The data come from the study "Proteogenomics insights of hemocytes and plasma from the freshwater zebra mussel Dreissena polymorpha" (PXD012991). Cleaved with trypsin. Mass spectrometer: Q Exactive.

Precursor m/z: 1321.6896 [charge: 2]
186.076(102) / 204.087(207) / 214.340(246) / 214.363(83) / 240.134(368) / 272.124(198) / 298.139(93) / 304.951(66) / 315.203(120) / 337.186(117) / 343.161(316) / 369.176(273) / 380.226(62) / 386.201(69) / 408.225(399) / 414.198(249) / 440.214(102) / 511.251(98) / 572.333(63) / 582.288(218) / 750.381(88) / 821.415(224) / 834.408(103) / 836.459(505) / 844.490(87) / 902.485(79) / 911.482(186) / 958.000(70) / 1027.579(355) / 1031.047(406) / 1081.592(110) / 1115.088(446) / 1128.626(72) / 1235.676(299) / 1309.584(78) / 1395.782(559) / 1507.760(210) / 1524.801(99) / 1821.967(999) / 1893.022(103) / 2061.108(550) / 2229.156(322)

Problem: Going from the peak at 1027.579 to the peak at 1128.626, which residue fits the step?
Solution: Gap 101.047: threonine (T), residue mass 101.048.

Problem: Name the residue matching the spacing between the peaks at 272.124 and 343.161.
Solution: Gap of 71.037 observed, consistent with residue mass 71.037 for alanine (A).

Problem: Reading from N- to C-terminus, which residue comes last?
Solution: Lysine, symbol K.

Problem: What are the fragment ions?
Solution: 240.134 int(AAP), 272.124 b(3)+, 298.139 int(PAE), 315.203 y(3)+, 337.186 int(APAP), 343.161 b(4)+, 369.176 int(APAE), 386.201 a(5)+, 408.225 int(PAPAA), 414.198 b(5)+, 511.251 b(6)+, 582.288 b(7)+, 750.381 b(9)+, 821.415 b(10)+, 902.485 y(17)-H2O++, 911.482 y(17)++, 1027.579 y(9)+, 1031.047 y(20)++, 1115.088 y(22)++, 1128.626 y(10)+, 1395.782 y(13)+, 1821.967 y(17)+

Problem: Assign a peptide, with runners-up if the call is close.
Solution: AEAAAPAPAAPAEEPVATPTKEEKPAK, probability 99%